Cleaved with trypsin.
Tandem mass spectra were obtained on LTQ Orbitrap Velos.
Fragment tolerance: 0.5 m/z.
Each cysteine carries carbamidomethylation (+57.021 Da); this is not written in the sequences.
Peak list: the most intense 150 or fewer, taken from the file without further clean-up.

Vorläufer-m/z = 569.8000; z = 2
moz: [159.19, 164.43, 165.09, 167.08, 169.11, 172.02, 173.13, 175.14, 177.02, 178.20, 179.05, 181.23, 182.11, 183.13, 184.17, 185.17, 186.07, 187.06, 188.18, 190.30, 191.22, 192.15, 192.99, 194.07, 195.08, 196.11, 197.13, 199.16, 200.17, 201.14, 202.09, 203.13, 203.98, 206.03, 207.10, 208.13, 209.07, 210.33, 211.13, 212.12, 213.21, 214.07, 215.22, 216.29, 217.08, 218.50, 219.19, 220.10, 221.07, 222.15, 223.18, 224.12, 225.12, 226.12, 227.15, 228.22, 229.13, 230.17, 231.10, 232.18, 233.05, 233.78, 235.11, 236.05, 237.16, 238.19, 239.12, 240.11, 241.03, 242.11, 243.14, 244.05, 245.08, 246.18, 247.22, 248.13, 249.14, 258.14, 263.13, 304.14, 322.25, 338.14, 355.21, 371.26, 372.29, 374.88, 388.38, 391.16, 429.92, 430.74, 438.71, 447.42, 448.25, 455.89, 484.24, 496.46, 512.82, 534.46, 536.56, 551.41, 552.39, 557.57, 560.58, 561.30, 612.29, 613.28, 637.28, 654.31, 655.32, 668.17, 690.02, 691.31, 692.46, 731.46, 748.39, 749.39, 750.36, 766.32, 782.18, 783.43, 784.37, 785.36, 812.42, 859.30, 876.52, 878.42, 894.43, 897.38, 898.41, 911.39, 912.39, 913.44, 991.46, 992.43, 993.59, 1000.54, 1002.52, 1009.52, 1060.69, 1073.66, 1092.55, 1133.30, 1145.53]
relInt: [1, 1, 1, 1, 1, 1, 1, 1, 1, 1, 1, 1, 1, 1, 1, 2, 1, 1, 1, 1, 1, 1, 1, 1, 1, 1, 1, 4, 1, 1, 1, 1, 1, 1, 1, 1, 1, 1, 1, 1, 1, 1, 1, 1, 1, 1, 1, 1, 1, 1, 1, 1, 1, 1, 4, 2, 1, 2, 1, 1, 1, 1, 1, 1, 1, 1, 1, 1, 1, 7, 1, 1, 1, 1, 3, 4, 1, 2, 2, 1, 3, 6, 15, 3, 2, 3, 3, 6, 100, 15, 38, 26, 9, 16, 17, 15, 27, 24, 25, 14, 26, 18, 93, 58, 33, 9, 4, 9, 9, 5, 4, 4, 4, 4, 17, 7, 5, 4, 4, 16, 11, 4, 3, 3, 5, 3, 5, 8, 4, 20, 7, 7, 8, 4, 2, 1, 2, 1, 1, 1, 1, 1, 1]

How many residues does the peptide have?
9 residues.

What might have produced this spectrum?
FDQK(+8)QELGR(+10), 99%

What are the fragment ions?
242.11 y2; 355.21 y3; 484.24 y4; 612.29 y5; 748.39 y6; 374.88 y6++; 876.52 y7; 438.71 y7++; 991.46 y8; 496.46 y8++; 391.16 b3; 655.32 b5; 784.37 b6; 897.38 b7; 338.14 y3-NH3; 731.46 y6-NH3; 429.92 y7-H2O++; 637.28 b5-H2O; 766.32 b6-H2O; 560.58 p-H2O++; 613.28 y5 iso1; 749.39 y6 iso1; 785.36 b6 iso1; 898.41 b7 iso1; 992.43 y8 iso1

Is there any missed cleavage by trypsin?
No, none.